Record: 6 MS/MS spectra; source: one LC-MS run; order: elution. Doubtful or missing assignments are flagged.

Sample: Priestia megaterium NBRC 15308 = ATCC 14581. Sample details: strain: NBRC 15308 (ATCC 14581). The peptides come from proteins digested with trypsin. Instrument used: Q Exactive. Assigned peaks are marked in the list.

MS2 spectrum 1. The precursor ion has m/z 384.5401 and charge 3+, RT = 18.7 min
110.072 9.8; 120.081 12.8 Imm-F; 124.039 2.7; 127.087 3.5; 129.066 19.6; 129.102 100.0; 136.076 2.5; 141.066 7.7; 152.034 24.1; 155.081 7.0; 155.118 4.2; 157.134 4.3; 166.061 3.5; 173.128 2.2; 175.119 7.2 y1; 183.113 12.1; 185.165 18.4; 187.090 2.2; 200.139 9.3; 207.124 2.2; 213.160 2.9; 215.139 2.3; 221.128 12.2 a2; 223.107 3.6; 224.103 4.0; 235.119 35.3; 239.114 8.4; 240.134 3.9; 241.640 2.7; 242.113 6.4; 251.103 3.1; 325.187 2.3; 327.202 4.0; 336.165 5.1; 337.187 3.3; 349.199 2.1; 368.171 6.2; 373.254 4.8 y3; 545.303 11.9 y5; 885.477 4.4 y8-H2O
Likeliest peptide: TFETKGDVVR
Estimated confidence: 90%

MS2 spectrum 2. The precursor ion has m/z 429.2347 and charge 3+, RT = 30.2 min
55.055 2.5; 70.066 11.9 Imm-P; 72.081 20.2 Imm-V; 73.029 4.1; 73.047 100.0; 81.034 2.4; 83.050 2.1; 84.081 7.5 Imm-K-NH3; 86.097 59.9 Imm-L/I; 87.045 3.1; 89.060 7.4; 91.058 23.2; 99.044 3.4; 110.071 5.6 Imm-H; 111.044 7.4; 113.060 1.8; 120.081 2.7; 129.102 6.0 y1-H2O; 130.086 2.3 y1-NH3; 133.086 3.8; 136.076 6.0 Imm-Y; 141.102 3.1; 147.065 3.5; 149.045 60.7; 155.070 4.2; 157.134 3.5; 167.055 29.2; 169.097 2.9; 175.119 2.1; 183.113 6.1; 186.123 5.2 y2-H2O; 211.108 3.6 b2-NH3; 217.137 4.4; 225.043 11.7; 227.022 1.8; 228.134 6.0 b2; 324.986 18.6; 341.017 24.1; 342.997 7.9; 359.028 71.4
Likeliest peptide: LNVPYHAISSGK
Estimated confidence: 60%

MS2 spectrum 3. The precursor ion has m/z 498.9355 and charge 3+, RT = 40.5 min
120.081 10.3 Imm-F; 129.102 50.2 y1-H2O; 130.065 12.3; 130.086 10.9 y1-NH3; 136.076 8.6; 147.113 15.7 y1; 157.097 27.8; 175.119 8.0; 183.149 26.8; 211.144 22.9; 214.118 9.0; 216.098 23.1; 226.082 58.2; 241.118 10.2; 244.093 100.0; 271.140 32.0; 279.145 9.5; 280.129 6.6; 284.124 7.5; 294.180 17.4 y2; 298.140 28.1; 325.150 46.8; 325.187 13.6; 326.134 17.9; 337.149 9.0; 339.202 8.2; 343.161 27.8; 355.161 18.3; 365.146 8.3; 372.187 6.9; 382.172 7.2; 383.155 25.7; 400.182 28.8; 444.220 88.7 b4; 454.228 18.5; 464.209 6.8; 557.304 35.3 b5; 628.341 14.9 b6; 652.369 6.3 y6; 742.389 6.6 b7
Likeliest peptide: RATDIANTTASVFK
Estimated confidence: 99%

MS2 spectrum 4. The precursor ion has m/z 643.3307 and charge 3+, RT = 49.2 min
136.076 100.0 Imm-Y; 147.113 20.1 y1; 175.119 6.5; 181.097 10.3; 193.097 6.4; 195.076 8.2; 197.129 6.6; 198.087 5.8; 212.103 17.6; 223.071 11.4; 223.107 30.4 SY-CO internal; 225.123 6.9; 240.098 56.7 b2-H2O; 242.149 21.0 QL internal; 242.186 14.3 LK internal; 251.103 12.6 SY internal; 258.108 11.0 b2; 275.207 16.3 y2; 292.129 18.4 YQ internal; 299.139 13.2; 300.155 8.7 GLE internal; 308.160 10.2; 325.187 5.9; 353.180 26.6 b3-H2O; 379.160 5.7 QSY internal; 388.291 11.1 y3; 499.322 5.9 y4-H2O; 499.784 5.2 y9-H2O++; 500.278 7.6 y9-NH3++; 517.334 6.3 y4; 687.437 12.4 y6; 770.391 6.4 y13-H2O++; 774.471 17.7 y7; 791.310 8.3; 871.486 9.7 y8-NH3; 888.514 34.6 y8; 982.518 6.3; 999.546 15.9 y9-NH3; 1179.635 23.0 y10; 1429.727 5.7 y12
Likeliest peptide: EQLQSYYQNSGLELKK
Estimated confidence: 99%

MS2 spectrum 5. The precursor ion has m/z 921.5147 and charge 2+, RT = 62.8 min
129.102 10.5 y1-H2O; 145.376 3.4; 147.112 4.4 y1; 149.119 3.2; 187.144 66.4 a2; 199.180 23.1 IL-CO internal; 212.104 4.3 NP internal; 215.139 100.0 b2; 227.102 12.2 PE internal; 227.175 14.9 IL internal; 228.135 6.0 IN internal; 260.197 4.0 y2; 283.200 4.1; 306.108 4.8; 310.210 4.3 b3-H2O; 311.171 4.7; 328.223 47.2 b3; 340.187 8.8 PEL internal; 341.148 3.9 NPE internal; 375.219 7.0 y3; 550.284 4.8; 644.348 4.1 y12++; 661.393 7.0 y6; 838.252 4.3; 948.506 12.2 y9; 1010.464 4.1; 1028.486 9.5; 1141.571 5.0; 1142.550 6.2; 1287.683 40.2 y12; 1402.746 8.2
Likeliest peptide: TILINPELASETGKDLK
Estimated confidence: 99%

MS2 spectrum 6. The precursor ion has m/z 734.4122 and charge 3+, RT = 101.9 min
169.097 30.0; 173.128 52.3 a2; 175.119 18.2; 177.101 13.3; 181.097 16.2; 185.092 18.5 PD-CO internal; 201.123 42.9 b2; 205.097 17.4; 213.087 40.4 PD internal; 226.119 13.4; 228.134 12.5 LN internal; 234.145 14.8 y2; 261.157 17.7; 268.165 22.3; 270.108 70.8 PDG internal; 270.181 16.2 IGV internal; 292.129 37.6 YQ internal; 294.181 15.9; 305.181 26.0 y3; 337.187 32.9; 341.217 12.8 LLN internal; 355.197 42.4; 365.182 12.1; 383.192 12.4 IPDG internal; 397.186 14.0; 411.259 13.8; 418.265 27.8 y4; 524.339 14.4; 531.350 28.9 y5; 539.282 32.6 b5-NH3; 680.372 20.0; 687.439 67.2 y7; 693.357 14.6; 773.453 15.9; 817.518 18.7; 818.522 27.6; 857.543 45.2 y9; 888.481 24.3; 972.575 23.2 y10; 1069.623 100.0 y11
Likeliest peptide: SLLNQATYQIPDGIGVILASK
Estimated confidence: 90%